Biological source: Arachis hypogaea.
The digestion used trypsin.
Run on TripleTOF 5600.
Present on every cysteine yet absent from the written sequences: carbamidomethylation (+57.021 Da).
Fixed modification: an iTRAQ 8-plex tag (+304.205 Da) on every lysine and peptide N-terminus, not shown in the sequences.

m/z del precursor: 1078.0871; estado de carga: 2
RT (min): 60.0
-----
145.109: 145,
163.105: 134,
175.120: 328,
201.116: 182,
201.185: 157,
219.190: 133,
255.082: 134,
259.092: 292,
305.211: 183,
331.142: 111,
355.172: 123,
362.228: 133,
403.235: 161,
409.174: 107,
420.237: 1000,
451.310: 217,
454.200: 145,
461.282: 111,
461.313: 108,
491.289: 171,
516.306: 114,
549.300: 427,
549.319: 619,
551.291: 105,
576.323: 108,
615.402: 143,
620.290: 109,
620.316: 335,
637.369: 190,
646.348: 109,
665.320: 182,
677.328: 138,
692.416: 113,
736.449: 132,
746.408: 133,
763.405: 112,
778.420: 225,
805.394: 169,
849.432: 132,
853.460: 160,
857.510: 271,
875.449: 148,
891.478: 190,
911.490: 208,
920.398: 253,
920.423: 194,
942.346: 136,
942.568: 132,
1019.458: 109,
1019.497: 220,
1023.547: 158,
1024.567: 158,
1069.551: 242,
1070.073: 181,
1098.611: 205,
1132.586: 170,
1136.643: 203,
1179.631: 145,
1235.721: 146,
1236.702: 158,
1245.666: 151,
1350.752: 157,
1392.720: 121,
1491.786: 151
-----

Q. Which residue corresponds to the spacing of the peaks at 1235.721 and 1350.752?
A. The separation is 115.031, consistent with aspartate (D) at residue mass 115.027.

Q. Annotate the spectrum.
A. 175.12 is y1, 305.21 is cleaved tag, 420.24 is b1, 549.32 is y4, 620.32 is b3, 677.33 is b4, 763.41 is y6, 805.39 is b5, 920.42 is b6, 1019.50 is b7, 1023.55 is y8, 1069.55 is precursor-NH3^2, 1132.59 is b8, 1136.64 is y9, 1235.72 is y10, 1245.67 is b9, 1350.75 is y11, 1392.72 is b10, 1491.79 is b11

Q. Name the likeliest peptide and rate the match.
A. DAEGQDVLLFVDNIFR - almost certain, 99%

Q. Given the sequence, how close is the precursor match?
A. From the calculated m/z, 1078.0705, an error of +15.4 ppm follows.

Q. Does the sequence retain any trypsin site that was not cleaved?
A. None were missed.